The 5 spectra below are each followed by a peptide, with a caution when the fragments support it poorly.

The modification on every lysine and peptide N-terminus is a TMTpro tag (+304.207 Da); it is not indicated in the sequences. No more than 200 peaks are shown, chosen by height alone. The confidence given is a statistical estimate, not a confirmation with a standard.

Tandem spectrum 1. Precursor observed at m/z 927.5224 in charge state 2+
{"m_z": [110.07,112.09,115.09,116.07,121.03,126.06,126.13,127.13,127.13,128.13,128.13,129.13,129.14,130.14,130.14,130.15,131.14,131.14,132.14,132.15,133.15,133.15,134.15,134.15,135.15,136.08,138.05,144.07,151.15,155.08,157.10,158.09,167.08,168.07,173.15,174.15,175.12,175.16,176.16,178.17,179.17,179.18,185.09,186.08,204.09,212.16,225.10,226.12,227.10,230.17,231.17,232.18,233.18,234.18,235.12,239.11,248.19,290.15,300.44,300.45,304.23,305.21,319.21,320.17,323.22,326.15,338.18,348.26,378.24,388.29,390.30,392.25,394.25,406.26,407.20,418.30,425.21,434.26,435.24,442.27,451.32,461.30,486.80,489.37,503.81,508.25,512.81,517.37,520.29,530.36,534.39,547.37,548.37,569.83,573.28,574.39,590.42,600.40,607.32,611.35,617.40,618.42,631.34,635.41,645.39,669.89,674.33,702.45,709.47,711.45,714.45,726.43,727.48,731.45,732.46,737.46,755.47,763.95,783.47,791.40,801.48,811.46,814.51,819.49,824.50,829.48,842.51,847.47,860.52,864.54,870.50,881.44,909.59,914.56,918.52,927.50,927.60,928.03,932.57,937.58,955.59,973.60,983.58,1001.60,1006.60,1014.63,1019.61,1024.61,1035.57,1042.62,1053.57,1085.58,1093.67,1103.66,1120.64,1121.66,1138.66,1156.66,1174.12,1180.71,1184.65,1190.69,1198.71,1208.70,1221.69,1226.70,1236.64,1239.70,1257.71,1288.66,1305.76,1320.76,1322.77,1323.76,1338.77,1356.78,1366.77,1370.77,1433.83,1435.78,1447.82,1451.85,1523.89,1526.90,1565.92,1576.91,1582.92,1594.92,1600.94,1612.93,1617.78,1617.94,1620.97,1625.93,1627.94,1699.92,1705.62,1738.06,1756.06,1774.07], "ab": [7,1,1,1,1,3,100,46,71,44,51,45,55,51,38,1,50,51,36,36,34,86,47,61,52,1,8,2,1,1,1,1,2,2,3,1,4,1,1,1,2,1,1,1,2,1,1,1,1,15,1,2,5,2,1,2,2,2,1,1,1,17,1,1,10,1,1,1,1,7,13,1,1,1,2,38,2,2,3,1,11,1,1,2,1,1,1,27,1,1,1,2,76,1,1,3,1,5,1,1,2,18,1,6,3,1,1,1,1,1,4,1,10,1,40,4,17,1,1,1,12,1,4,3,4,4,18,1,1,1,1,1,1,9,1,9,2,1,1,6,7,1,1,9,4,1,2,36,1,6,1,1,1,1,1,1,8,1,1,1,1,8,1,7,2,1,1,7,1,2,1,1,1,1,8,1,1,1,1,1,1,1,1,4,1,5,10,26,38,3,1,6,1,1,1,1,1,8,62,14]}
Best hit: IVTHSLS[Phospho]PSPK (near certain, 99%)
Modified residues: phosphorylation on S7 | Chemical formula: C68[13C]14H139N16[15N]4O25P | Precursor mass error: -0.3 ppm | Share of listed intensity explained: 79% | Bond coverage: 10 of 10 | Source protein: Muscular LMNA-interacting protein (MLIP, Q5VWP3) | Neutral mass: 1853.030 Da
Labelled peaks: Imm-H = 110.07 | tag reporter = 126.13 | tag reporter = 127.13 | tag reporter = 127.13 | tag reporter = 128.13 | tag reporter = 128.13 | tag reporter = 129.13 | tag reporter = 129.14 | tag reporter = 130.14 | tag reporter = 130.14 | tag reporter = 130.15 | tag reporter = 131.14 | tag reporter = 131.14 | tag reporter = 132.14 | tag reporter = 132.15 | tag reporter = 133.15 | tag reporter = 133.15 | tag reporter = 134.15 | tag reporter = 134.15 | tag reporter = 135.15 | int PS-CO = 157.10 | int PS-H2O = 167.08 | int PS = 185.09 | int HS = 225.10 | int TH = 239.11 | cleaved tag = 305.21 | int VTH-H2O = 320.17 | int THS = 326.15 | int VTH = 338.18 | a_1 = 390.30 | b_1 = 418.30 | int VTHS = 425.21 | y_1 = 451.32 | a_2 = 489.37 | b_7-H3PO4(2+) = 512.81 | b_2 = 517.37 | y_2-H2O = 530.36 | y_2 = 548.37 | y_8-H3PO4(2+) = 569.83 | a_3 = 590.42 | b_3-H2O = 600.40 | y_3-H2O = 617.40 | b_3 = 618.42 | y_3 = 635.41 | y_10-H3PO4(2+) = 669.89 | y_4-H2O = 714.45 | a_4 = 727.48 | y_4 = 732.46 | b_4-H2O = 737.46 | b_4 = 755.47 | y_5-H3PO4 = 801.48 | a_5 = 814.51 | b_5-H2O = 824.50 | b_5 = 842.51 | y_5-H2O = 881.44 | y_6-H3PO4 = 914.56 | prec-H2O(2+) = 918.52 | a_6 = 927.60 | b_6-H2O = 937.58 | b_6 = 955.59 | y_7-H3PO4 = 1001.60 | b_7-H3PO4 = 1024.61 | b_8-H3PO4 = 1121.66 | y_8-H3PO4 = 1138.66 | b_9-H3PO4 = 1208.70 | y_8 = 1236.64 | y_9-H3PO4 = 1239.70 | b_9-H2O = 1288.66 | b_10-H3PO4 = 1305.76 | y_10-H3PO4 = 1338.77

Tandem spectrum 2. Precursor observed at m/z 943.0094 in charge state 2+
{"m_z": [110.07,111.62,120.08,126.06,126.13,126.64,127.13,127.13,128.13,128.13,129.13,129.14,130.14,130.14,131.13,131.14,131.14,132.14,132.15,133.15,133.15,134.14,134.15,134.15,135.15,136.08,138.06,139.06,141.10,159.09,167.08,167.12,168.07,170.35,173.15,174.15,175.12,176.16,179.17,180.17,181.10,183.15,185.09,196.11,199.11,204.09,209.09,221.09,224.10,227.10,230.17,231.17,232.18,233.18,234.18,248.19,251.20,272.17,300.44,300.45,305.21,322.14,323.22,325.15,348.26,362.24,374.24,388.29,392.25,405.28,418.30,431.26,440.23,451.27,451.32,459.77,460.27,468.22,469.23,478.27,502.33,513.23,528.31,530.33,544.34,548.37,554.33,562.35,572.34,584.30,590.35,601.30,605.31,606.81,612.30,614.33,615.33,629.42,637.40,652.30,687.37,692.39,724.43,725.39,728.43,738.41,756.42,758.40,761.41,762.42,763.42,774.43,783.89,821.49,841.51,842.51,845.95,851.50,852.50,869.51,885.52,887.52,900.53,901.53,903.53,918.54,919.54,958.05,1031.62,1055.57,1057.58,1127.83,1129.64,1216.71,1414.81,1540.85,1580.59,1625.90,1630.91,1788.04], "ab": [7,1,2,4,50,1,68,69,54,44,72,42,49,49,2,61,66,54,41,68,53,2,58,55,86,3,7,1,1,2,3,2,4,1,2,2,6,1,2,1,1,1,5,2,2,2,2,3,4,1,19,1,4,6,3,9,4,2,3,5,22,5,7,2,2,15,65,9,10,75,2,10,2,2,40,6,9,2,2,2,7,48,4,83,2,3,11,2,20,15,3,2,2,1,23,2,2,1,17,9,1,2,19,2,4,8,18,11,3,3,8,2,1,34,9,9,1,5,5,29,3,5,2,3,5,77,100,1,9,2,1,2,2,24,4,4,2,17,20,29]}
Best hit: SPTPS[Phospho]LPPSWK (toss-up, 45%); S[Phospho]PTPSLPPSWK (long shot, 30%); SPT[Phospho]PSLPPSWK (long shot, 25%)
Too few site-determining ions to place the modification firmly.
Source protein: Synaptopodin 2-like protein (SYNPO2L, Q9H987) | Neutral mass: 1884.004 Da
Labelled peaks for the leading candidate: tag reporter = 126.13 | tag reporter = 127.13 | tag reporter = 127.13 | tag reporter = 128.13 | tag reporter = 128.13 | tag reporter = 129.13 | tag reporter = 129.14 | tag reporter = 130.14 | tag reporter = 130.14 | tag reporter = 131.13 | tag reporter = 131.14 | tag reporter = 131.14 | tag reporter = 132.14 | tag reporter = 132.15 | tag reporter = 133.15 | tag reporter = 133.15 | tag reporter = 134.14 | tag reporter = 134.15 | tag reporter = 134.15 | tag reporter = 135.15 | Imm-W = 159.09 | cleaved tag = 305.21 | b_1 = 392.25 | y_1 = 451.32 | y_5(2+) = 459.77 | int PPSW = 468.22 | a_3 = 562.35 | b_3-H2O = 572.34 | b_3 = 590.35 | y_2 = 637.40 | y_3 = 724.43 | b_5-H3PO4 = 756.42 | y_4 = 821.49 | b_6-H3PO4 = 869.51 | y_5-H2O = 900.53 | y_5 = 918.54 | y_6 = 1031.62

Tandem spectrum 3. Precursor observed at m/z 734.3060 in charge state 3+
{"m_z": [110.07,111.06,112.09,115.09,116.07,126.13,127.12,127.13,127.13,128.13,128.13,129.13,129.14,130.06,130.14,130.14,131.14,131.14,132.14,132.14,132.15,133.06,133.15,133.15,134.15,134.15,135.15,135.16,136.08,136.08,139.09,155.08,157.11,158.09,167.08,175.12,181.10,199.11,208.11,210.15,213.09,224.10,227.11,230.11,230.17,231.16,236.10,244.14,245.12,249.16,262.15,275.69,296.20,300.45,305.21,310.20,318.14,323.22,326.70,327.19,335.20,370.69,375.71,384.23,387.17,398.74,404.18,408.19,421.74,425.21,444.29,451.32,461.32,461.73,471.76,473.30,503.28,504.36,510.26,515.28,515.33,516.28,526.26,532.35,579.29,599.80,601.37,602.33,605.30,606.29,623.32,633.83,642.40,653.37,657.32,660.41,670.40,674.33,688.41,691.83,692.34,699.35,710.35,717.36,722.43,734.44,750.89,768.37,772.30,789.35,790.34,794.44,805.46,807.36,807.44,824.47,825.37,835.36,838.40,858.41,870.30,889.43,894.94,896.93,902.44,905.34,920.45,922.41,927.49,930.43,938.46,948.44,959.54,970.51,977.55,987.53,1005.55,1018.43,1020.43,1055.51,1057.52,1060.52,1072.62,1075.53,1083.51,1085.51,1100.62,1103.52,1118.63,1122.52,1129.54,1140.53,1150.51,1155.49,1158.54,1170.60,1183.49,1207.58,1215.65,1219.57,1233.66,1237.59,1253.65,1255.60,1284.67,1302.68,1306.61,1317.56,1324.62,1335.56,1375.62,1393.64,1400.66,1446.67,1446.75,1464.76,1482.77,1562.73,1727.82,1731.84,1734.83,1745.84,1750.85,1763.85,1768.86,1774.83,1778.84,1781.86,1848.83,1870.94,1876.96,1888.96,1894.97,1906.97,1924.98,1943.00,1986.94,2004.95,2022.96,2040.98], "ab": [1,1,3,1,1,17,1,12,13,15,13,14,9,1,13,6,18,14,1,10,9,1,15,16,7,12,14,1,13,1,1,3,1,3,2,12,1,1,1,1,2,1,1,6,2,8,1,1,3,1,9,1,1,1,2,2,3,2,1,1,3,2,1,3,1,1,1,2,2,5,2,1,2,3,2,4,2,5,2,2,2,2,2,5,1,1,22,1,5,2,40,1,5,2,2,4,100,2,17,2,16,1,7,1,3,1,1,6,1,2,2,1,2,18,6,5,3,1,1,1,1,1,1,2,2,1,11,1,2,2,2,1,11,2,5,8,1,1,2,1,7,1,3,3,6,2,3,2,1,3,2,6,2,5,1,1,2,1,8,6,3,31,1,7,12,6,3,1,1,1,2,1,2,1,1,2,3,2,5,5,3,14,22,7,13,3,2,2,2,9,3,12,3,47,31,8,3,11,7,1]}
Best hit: RAS[Phospho]S[Phospho]PGYIDS[Phospho]PTYSR (near certain, 99%)
Modified residues: phosphorylation on S3, phosphorylation on S4 and phosphorylation on S10 | Chemical formula: C79[13C]7H137N22[15N]2O37P3 | Precursor mass error: -0.1 ppm | Share of listed intensity explained: 46% | Bond coverage: 12 of 14 | Source protein: Actin-binding LIM protein 3 (ABLIM3, O94929) | Neutral mass: 2199.896 Da
Labelled peaks: Imm-R-NH3 = 112.09 | tag reporter = 126.13 | tag reporter = 127.12 | tag reporter = 127.13 | tag reporter = 127.13 | tag reporter = 128.13 | tag reporter = 128.13 | tag reporter = 129.13 | tag reporter = 129.14 | tag reporter = 130.14 | tag reporter = 130.14 | tag reporter = 131.14 | tag reporter = 131.14 | tag reporter = 132.14 | tag reporter = 132.14 | tag reporter = 132.15 | tag reporter = 133.15 | tag reporter = 133.15 | tag reporter = 134.15 | tag reporter = 134.15 | tag reporter = 135.15 | tag reporter = 135.16 | Imm-Y = 136.08 | y_1-H2O = 157.11 | y_1-NH3 = 158.09 | y_1 = 175.12 | b_1(2+) = 231.16 | y_2-H2O = 244.14 | y_2-NH3 = 245.12 | y_2 = 262.15 | cleaved tag = 305.21 | int PGY = 318.14 | y_7-H3PO4(2+) = 404.18 | y_3-NH3 = 408.19 | y_3 = 425.21 | b_1 = 461.32 | b_6-H3PO4(2+) = 461.73 | a_2 = 504.36 | b_2-NH3 = 515.33 | y_4 = 526.26 | b_2 = 532.35 | b_8-H3PO4(2+) = 599.80 | b_3-H3PO4 = 601.37 | y_5-H2O = 605.30 | y_5-NH3 = 606.29 | y_5 = 623.32 | b_9-H3PO4(2+) = 657.32 | y_6-H3PO4 = 692.34 | b_3 = 699.35 | b_4-H3PO4 = 768.37 | y_6-H2O = 772.30 | y_7-H3PO4 = 807.36 | y_7 = 905.34 | y_8-H3PO4 = 920.45 | y_8 = 1018.43 | b_6 = 1020.43 | y_9-H3PO4 = 1083.51 | b_7-H3PO4 = 1085.51 | y_10-H3PO4 = 1140.53 | a_7 = 1155.49 | b_7 = 1183.49 | y_11-H3PO4 = 1237.59 | y_11-H2O = 1317.56 | y_11 = 1335.56

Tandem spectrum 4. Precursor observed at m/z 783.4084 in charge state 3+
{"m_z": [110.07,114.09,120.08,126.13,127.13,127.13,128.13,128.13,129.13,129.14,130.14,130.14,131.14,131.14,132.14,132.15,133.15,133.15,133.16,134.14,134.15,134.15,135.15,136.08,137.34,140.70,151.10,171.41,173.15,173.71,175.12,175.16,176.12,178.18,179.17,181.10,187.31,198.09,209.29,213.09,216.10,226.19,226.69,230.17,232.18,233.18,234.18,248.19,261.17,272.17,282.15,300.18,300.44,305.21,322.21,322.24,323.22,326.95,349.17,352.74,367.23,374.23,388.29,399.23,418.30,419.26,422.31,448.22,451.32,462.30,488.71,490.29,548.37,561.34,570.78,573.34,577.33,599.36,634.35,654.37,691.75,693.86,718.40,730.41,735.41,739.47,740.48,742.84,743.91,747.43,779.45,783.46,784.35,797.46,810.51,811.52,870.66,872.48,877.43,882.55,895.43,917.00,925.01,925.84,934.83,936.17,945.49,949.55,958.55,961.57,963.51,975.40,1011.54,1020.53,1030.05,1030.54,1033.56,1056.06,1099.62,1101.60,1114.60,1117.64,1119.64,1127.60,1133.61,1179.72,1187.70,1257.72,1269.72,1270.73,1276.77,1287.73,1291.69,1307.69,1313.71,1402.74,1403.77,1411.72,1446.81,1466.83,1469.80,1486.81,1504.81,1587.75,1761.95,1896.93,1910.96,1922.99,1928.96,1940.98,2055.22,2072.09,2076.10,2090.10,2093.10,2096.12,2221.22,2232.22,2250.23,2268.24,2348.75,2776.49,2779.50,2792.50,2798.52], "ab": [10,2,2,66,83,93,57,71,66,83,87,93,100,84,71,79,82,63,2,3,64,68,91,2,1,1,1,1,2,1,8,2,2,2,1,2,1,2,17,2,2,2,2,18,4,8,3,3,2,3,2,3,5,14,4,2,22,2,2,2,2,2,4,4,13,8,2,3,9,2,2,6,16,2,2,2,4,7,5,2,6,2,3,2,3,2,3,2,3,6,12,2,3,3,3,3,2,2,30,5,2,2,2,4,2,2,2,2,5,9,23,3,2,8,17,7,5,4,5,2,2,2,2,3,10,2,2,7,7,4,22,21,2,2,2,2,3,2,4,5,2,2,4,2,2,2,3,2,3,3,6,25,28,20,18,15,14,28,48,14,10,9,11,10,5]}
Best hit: NASGLT[Phospho]N[Deamidated]GLSSQERPK (likely, 65%)
Neutral mass: 2347.203 Da
Labelled peaks: tag reporter = 126.13 | tag reporter = 127.13 | tag reporter = 127.13 | tag reporter = 128.13 | tag reporter = 128.13 | tag reporter = 129.13 | tag reporter = 129.14 | tag reporter = 130.14 | tag reporter = 130.14 | tag reporter = 131.14 | tag reporter = 131.14 | tag reporter = 132.14 | tag reporter = 132.15 | tag reporter = 133.15 | tag reporter = 133.15 | tag reporter = 133.16 | tag reporter = 134.14 | tag reporter = 134.15 | tag reporter = 134.15 | tag reporter = 135.15 | cleaved tag = 305.21 | y_3(2+) = 352.74 | b_1 = 419.26 | y_1 = 451.32 | a_2 = 462.30 | b_2 = 490.29 | y_2 = 548.37 | b_3 = 577.33 | b_4 = 634.35 | b_5-NH3 = 730.41 | b_5 = 747.43 | b_7-H3PO4 = 945.49 | y_5 = 961.57 | y_7-H2O = 1117.64 | y_9-H2O = 1287.73

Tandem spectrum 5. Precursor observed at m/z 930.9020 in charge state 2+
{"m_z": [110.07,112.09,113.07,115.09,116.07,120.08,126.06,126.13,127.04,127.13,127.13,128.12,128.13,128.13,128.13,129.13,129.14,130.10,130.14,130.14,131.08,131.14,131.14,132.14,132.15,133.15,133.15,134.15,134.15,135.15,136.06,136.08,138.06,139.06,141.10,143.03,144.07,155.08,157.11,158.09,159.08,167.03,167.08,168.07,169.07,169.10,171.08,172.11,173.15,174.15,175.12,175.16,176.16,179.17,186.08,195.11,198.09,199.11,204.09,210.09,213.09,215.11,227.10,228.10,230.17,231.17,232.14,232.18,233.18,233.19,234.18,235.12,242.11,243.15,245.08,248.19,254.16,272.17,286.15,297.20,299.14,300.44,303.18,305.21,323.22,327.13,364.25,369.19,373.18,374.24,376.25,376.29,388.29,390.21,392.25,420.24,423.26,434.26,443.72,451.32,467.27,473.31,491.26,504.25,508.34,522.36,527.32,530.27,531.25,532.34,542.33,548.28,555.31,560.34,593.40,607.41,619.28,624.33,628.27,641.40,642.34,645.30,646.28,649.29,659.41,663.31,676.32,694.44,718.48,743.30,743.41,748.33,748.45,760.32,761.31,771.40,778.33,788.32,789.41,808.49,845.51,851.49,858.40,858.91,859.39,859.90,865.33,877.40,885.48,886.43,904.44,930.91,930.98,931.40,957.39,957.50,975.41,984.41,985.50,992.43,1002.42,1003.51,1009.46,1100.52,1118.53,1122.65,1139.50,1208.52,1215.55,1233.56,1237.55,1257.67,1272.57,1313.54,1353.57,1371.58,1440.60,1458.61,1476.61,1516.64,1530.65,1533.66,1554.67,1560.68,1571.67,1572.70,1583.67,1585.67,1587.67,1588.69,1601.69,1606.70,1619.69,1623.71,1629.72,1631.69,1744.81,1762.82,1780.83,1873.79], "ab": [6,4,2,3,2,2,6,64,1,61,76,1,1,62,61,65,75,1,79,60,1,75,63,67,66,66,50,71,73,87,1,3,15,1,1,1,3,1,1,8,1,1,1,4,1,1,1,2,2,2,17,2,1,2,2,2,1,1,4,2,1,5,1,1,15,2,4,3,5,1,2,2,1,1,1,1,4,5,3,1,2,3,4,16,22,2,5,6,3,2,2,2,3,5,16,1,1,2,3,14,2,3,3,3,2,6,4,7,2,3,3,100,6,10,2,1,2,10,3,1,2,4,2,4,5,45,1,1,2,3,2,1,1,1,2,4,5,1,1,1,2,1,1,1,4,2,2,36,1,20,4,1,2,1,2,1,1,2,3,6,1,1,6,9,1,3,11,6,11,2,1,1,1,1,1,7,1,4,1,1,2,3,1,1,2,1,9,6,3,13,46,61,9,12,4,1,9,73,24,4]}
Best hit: SYS[Phospho]FDVDN[Deamidated]GTSAGR (very likely, 90%)
Modified residues: phosphorylation on S3 and deamidation on N8 | Chemical formula: C69[13C]7H115N18[15N]2O32P | Precursor mass error: -0.3 ppm | Share of listed intensity explained: 74% | Bond coverage: 13 of 13 | Source protein: Isoform 8 of 3',5'-cyclic-AMP phosphodiesterase 4D (PDE4D, Q08499-9) | Neutral mass: 1859.789 Da
Labelled peaks: Imm-R-NH3 = 112.09 | Imm-F = 120.08 | tag reporter = 126.13 | tag reporter = 127.13 | tag reporter = 127.13 | tag reporter = 128.12 | tag reporter = 128.13 | tag reporter = 128.13 | tag reporter = 128.13 | tag reporter = 129.13 | tag reporter = 129.14 | tag reporter = 130.14 | tag reporter = 130.14 | int GT-CO = 131.08 | tag reporter = 131.14 | tag reporter = 131.14 | tag reporter = 132.14 | tag reporter = 132.15 | tag reporter = 133.15 | tag reporter = 133.15 | tag reporter = 134.15 | tag reporter = 134.15 | tag reporter = 135.15 | Imm-Y = 136.08 | y_1-H2O = 157.11 | y_1-NH3 = 158.09 | int GT = 159.08 | y_1 = 175.12 | y_2-NH3 = 215.11 | y_2 = 232.14 | y_3-NH3 = 286.15 | y_3 = 303.18 | cleaved tag = 305.21 | a_1 = 364.25 | y_4-NH3 = 373.18 | y_4 = 390.21 | b_1 = 392.25 | y_5 = 491.26 | a_2 = 527.32 | y_6-H2O = 530.27 | y_6-NH3 = 531.25 | y_6 = 548.28 | b_2 = 555.31 | b_3-H3PO4 = 624.33 | y_7-H2O = 645.30 | y_7-NH3 = 646.28 | y_7 = 663.31 | y_8-H2O = 760.32 | y_8-NH3 = 761.31 | b_4-H3PO4 = 771.40 | y_8 = 778.33 | y_9-H2O = 859.39 | y_9 = 877.40 | b_5-H3PO4 = 886.43 | prec(2+) = 930.91 | prec(2+) isotope = 931.40 | y_10-NH3 = 975.41 | b_5 = 984.41 | b_6-H3PO4 = 985.50 | y_10 = 992.43 | b_7-H3PO4 = 1100.52 | y_11 = 1139.50 | y_12-H3PO4 = 1208.52 | b_8-H3PO4 = 1215.55 | b_9-H3PO4 = 1272.57 | y_13-H3PO4 = 1371.58

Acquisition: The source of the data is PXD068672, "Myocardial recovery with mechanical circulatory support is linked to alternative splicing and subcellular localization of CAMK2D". The sample material stems from Homo sapiens. The proteins underwent trypsin digestion. Spectra were acquired on Q Exactive HF-X. Fragment m/z values are singly charged equivalents where a charge could be assigned, and as recorded otherwise.